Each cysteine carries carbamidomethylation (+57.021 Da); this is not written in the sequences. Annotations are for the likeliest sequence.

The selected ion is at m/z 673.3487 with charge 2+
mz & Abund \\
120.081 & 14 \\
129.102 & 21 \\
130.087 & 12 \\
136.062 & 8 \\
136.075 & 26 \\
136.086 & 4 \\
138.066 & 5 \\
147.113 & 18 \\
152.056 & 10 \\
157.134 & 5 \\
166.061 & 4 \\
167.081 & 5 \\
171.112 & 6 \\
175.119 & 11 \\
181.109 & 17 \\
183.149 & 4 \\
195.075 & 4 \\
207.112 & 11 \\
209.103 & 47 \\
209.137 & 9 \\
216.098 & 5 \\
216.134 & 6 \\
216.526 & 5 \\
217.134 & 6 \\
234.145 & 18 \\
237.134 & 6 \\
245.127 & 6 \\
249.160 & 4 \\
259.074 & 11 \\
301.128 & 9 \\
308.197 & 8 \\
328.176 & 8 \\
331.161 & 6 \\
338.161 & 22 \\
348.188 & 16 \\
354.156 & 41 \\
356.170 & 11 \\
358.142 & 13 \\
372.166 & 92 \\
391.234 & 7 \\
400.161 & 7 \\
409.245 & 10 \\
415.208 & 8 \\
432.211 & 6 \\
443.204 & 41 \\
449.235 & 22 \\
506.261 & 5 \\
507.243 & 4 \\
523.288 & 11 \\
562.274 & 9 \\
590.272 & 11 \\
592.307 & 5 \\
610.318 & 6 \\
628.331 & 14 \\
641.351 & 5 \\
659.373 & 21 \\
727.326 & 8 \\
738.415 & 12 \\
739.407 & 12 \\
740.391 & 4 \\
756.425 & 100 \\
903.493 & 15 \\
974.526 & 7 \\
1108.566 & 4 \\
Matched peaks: 147.113 = y1+, 234.145 = y2+, 348.188 = y3+, 449.235 = y4+, 659.373 = y6+, 756.425 = y7+, 903.493 = y8+, 974.526 = y9+, 372.166 = b3+, 443.204 = b4+, 590.272 = b5+, 129.102 = y1-H2O+, 130.087 = y1-NH3+, 216.134 = y2-H2O+, 331.161 = y3-NH3+, 432.211 = y4-NH3+, 738.415 = y7-H2O+, 354.156 = b3-H2O+, 207.112 = a2+, 415.208 = a4+, 562.274 = a5+, 181.109 = internal HA-CO, 209.103 = internal HA, 216.098 = internal TN, 217.134 = internal FP-CO, 245.127 = internal FP, 301.128 = internal YH, 308.197 = internal PPL, 356.170 = internal HAF, 409.245 = internal PPLT, 523.288 = internal PPLTN, 610.318 = internal PPLTNS, 120.081 = immonium F, 136.075 = immonium Y
Suggested sequence: AYHAFPPLTNSK
ID confidence: secure, 99%
Modifications: none
Monoisotopic mass: 1344.6826 Da
Mass error: +0.2 ppm
Share of listed intensity explained: 75%
Cleavages seen: 8 of 11

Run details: Species in the dataset: Candida albicans and Proteus mirabilis HI4320. Sample conditions: strain: HI4320; medium: KBM cell culture medium; treatment: none (unconditioned medium); time: 5 h. The digesting enzyme was trypsin. The peptides were measured on Q Exactive HF.